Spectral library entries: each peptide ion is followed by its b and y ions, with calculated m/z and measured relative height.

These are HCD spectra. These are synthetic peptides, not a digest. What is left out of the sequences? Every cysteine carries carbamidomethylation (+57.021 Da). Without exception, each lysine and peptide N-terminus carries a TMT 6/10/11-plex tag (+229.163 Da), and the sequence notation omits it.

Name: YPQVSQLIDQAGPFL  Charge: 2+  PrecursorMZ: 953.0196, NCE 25
279.170: 17 <y2>
376.223: 100 <y3>
393.234: 22 <b1>
433.245: 80 <y4>
504.282: 24 <y5>
618.345: 9 <b3>
632.340: 9 <y6>
717.413: 22 <b4>
747.367: 9 <y7>
804.445: 10 <b5>
932.504: 27 <b6>
1045.588: 34 <b7>
1158.672: 56 <b8>
1273.699: 31 <b9>
1401.758: 38 <b10>
1472.795: 62 <b11>
1512.806: 8 <y14>
1529.816: 57 <b12>

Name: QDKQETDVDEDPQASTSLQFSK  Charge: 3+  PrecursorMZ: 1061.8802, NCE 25
376.276: 5 <y1>
463.308: 7 <y2>
473.256: 6 <b2>
544.311: 2 <b5++>
594.835: 2 <b6++>
610.376: 8 <y3>
652.348: 13 <b7++>
701.883: 5 <b8++>
711.893: 19 <y11++>
738.435: 8 <y4>
759.396: 18 <b9++>
769.407: 2 <y12++>
823.917: 6 <b10++>
851.519: 4 <y5>
881.431: 100 <b11++>
929.957: 2 <b12++>
938.551: 7 <y6>
993.986: 10 <b13++>
1029.505: 24 <b14++>
1039.599: 7 <y7>
1073.021: 7 <b15++>
1123.545: 4 <b16++>
1126.631: 15 <y8>
1167.061: 7 <b17++>
1197.668: 6 <y9>
1223.603: 6 <b18++>
1287.632: 8 <b19++>
1303.689: 2 <b7>
1356.192: 5 <y20++>
1361.166: 5 <b20++>
1404.682: 3 <b21++>
1422.779: 29 <y11>
1537.806: 3 <y12>
1666.849: 2 <y13>
1761.854: 4 <b11>

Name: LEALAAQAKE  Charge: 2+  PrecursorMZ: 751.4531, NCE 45
343.254: 51 <b1>
472.297: 100 <b2>
505.318: 21 <y2>
543.334: 78 <b3>
576.355: 22 <y3>
656.418: 51 <b4>
704.414: 10 <y4>
727.455: 42 <b5>
775.451: 11 <y5>
798.492: 18 <b6>
846.488: 10 <y6>
926.551: 9 <b7>
959.572: 4 <y7>
997.588: 3 <b8>
1030.609: 3 <y8>
1159.652: 2 <y9>

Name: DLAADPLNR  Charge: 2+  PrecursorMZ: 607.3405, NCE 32
175.119: 5 <y1>
345.197: 7 <b1>
458.281: 5 <b2>
499.299: 100 <y4>
529.318: 6 <b3>
600.355: 6 <b4>
715.382: 95 <b5>
756.400: 2 <y7>
812.435: 1 <b6>
869.484: 4 <y8>
925.519: 3 <b7>
1039.562: 2 <b8>

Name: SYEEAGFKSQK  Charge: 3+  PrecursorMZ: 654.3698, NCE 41
317.202: 79 <b1>
376.276: 71 <y1>
474.816: 15 <y4++>
480.266: 43 <b2>
504.334: 40 <y2>
548.350: 15 <y5++>
576.861: 36 <y6++>
591.366: 100 <y3>
609.308: 72 <b3>
612.379: 51 <y7++>
676.901: 27 <y8++>
685.871: 25 <b8++>
729.387: 10 <b9++>
738.351: 83 <b4>
741.422: 25 <y9++>
793.417: 12 <b10++>
809.388: 42 <b5>
822.953: 25 <y10++>
948.624: 11 <y4>
1013.478: 32 <b7>
1152.714: 18 <y6>
1223.751: 12 <y7>
1352.794: 5 <y8>

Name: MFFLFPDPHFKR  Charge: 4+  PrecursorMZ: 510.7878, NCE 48
175.119: 9 <y1>
340.226: 3 <y3++>
361.211: 42 <b1>
408.756: 8 <y4++>
457.282: 100 <y5++>
508.279: 57 <b2>
514.796: 1 <y6++>
563.322: 5 <y7++>
655.348: 39 <b3>
679.445: 2 <y3>
768.432: 7 <b4>
913.557: 1 <y5>

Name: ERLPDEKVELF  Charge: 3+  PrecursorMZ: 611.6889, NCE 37
166.086: 33 <y1>
258.161: 40 <b2++>
279.170: 13 <y2>
420.742: 80 <b5++>
485.264: 13 <b6++>
515.314: 13 <b2>
663.893: 20 <b7++>
713.427: 13 <b8++>
777.948: 27 <b9++>
840.478: 100 <b5>
864.539: 13 <y5>
969.520: 13 <b6>
993.582: 60 <y6>
1205.661: 7 <y8>

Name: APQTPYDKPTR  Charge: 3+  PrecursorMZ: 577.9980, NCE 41
175.119: 37 <y1>
276.167: 3 <y2>
301.207: 77 <b1>
365.742: 100 <y4++>
373.219: 24 <y3>
398.260: 5 <b2>
423.256: 3 <y5++>
526.319: 33 <b3>
553.314: 19 <y7++>
603.838: 8 <y8++>
627.366: 26 <b4>
667.867: 4 <y9++>
680.387: 10 <b8++>
716.393: 53 <y10++>
730.477: 28 <y4>
779.438: 6 <b10++>
845.504: 5 <y5>
887.482: 4 <b6>
1002.509: 23 <b7>
1008.568: 6 <y6>
1105.620: 36 <y7>
1206.668: 10 <y8>
1334.727: 2 <y9>

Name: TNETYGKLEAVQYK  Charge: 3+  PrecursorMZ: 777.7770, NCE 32
331.218: 20 <b1>
376.276: 53 <y1>
445.261: 13 <b2>
539.339: 40 <y2>
574.303: 27 <b3>
626.851: 47 <b7++>
667.398: 60 <y3>
675.351: 20 <b4>
683.393: 40 <b8++>
718.948: 7 <y8++>
747.458: 27 <y9++>
747.914: 100 <b9++>
766.466: 33 <y4>
783.432: 67 <b10++>
828.990: 20 <y10++>
832.967: 67 <b11++>
837.503: 47 <y5>
838.414: 7 <b5>
879.514: 33 <y11++>
896.996: 53 <b12++>
944.035: 13 <y12++>
966.546: 33 <y6>
978.528: 20 <b13++>
1001.057: 33 <y13++>

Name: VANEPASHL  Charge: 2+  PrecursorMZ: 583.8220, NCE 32
269.161: 89 <y2>
329.239: 11 <b1>
356.193: 31 <y3>
400.276: 6 <b2>
427.230: 3 <y4>
514.319: 14 <b3>
518.275: 54 <b8++>
524.283: 34 <y5>
643.361: 91 <b4>
740.414: 11 <b5>
811.451: 54 <b6>
838.405: 6 <y8>
898.483: 100 <b7>